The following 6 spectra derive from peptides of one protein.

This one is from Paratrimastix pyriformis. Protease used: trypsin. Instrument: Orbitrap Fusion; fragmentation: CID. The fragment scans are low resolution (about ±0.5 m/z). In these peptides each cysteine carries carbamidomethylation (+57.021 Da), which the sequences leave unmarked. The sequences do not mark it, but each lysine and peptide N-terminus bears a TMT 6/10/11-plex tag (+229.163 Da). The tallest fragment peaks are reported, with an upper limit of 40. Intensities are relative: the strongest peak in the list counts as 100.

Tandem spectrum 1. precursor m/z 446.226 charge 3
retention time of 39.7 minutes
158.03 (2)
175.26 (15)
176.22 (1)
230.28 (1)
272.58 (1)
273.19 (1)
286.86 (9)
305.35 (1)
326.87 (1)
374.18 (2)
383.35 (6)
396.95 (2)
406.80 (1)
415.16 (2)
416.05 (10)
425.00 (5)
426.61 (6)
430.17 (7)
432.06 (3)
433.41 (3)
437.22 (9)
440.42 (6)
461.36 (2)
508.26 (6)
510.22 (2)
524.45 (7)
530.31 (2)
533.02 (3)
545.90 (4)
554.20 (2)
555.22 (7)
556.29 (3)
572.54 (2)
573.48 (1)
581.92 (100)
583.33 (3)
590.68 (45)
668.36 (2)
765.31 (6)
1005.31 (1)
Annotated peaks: 175.26 is y(1), 437.22 is y(3), 508.26 is y(4), 668.36 is y(5), 765.31 is y(6), 383.35 is y(6)++, 461.36 is y(7)++, 416.05 is b(2), 286.86 is b(3)++, 524.45 is b(7)++, 581.92 is b(8)++, 158.03 is y(1)-NH3, 374.18 is y(6)-H2O++, 554.20 is b(3)-H2O, 555.22 is b(3)-NH3, 440.42 is precursor-H2O+++, 556.29 is b(3)-NH3 isotope
Top hit: GERPCAFDR 99%

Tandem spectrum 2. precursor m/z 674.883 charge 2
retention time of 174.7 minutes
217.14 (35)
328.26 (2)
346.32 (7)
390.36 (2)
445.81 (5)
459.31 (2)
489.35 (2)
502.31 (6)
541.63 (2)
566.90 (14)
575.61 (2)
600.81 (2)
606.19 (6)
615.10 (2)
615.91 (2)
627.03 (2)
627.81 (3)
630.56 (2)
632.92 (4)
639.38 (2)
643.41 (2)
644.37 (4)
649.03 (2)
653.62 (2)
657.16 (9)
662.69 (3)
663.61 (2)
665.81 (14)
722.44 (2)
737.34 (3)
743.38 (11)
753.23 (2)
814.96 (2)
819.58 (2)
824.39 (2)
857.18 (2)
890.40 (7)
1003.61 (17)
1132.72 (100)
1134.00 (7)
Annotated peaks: 217.14 is y(2), 346.32 is y(3), 459.31 is y(4), 606.19 is y(5), 743.38 is b(5), 890.40 is b(6), 1003.61 is b(7), 1132.72 is b(8), 328.26 is y(3)-H2O, 644.37 is a(4), 665.81 is precursor-H2O++
Top hit: DTLLAFLEPT 99%

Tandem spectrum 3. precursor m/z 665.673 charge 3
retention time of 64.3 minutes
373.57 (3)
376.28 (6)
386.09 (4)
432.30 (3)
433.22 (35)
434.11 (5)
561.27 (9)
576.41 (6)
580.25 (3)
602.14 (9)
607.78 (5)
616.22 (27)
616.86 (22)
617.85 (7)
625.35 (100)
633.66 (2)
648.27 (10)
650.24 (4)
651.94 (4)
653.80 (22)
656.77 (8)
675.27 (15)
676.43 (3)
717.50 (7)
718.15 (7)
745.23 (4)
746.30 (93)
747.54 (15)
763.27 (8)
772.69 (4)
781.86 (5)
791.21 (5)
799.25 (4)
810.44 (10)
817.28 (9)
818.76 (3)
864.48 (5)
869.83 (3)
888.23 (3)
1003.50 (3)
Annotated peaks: 376.28 is y(1), 433.22 is y(2), 561.27 is y(3), 648.27 is y(4), 763.27 is y(5), 864.48 is y(6), 625.35 is y(9)++, 675.27 is b(5), 746.30 is b(6), 1003.50 is b(8), 616.86 is b(10)++, 781.86 is b(13)++, 810.44 is b(14)++, 607.78 is b(10)-H2O++, 434.11 is y(2) isotope, 676.43 is b(5) isotope
Top hit: GTGMVAPCQTDSQGK 99%

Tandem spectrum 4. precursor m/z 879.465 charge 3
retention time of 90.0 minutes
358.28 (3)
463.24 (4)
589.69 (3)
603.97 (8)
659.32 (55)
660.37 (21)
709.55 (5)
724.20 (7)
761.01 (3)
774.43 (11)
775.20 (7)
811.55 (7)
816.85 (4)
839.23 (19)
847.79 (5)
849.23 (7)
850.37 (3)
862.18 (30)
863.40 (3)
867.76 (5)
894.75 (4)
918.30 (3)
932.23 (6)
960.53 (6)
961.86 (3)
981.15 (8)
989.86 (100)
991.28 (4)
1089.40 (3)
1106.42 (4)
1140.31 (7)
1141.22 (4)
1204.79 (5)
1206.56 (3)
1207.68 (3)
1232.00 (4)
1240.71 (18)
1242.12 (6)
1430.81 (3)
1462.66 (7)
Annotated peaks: 463.24 is y(2), 659.32 is y(4), 774.43 is y(5), 960.53 is y(6), 1430.81 is y(10), 1089.40 is y(14)++, 1140.31 is y(15)++, 849.23 is b(5), 1206.56 is b(6), 603.97 is b(6)++, 709.55 is b(8)++, 839.23 is b(10)++, 989.86 is b(12)++, 660.37 is y(4) isotope, 850.37 is b(5) isotope
Top hit: QTCTEKPNMQWDPVSK 99%

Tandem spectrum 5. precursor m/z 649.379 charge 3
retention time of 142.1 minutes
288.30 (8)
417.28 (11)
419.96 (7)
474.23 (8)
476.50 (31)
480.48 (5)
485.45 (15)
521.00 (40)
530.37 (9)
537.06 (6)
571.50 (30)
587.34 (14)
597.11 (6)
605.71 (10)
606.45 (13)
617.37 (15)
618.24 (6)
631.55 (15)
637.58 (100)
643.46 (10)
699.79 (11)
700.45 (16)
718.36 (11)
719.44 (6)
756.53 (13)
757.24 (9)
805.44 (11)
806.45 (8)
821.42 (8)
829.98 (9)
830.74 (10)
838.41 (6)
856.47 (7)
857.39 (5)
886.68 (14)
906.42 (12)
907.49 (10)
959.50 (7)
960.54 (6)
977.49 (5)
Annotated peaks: 288.30 is y(2), 417.28 is y(3), 530.37 is y(4), 617.37 is y(5), 718.36 is y(6), 805.44 is y(7), 906.42 is y(8), 977.49 is y(9), 474.23 is b(2), 587.34 is b(3), 856.47 is b(6), 485.45 is b(7)++, 521.00 is b(8)++, 571.50 is b(9)++, 829.98 is b(14)++, 886.68 is b(15)++, 959.50 is y(9)-H2O, 838.41 is b(6)-H2O, 756.53 is b(13)-H2O++, 643.46 is precursor-H2O+++, 618.24 is y(5) isotope, 719.44 is y(6) isotope
Top hit: MLLPATLATSTSLEIR 99%

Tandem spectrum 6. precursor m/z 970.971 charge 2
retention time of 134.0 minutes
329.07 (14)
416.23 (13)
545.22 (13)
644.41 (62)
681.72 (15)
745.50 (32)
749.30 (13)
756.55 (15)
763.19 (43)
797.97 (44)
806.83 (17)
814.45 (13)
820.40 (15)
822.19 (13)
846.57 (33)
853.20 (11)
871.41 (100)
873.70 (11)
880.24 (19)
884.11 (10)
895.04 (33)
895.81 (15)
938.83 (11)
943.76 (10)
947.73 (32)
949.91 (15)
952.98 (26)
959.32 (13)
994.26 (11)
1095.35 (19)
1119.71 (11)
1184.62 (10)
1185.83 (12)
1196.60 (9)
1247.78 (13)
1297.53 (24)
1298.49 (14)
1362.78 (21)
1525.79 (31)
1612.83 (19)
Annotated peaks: 329.07 is y(2), 822.19 is y(6), 994.26 is y(8), 1095.35 is y(9), 1196.60 is y(10), 1297.53 is y(11), 545.22 is b(3), 644.41 is b(4), 745.50 is b(5), 846.57 is b(6), 947.73 is b(7), 1119.71 is b(9), 1247.78 is b(10), 1362.78 is b(11), 1525.79 is b(12), 1612.83 is b(13), 416.23 is y(3) or a(2), 1298.49 is y(11) isotope
Top hit: TLTVTTTGDQDYSFY 99%

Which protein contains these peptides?
Tenascin (PAPYR_951, A0ABQ8UT77).